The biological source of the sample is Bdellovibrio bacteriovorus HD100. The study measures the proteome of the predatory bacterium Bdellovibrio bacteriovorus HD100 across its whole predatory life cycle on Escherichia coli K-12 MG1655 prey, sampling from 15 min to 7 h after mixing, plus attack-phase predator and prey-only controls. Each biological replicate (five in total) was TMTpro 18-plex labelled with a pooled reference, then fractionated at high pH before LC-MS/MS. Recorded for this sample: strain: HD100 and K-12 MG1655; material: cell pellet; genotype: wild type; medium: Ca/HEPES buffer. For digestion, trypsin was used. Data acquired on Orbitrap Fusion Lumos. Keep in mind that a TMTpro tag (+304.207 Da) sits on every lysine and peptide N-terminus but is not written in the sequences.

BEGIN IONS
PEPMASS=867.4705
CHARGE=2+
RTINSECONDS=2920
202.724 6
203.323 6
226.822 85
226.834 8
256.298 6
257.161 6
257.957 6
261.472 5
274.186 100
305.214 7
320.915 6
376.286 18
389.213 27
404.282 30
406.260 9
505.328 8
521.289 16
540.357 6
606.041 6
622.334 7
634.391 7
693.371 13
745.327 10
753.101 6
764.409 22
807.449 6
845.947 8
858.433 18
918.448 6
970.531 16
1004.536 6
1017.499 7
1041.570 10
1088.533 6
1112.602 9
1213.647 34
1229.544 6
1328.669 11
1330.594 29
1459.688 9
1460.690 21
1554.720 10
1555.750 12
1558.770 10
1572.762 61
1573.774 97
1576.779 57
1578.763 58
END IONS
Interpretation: TDTAAPNSSLPTVR
Confidence: 0.90
Elemental formula: C67[13C]7H125N19[15N]2O26 | Calculated monoisotopic mass: 1732.9280 Da | Error: -0.9 ppm | Intensity explained: 28% | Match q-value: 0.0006 | Species: Bdellovibrio bacteriovorus | Stretches of unproven order: P6-T12, V13-R14
Annotated peaks: 274.186 is y2 | 970.531 is y9 | 1041.570 is y10 | 1112.602 is y11 | 1213.647 is y12 | 1328.669 is y13 | 406.260 is b1 | 521.289 is b2 | 622.334 is b3 | 693.371 is b4 | 764.409 is b5 | 257.161 is y2-NH3 | 305.214 is cleaved tag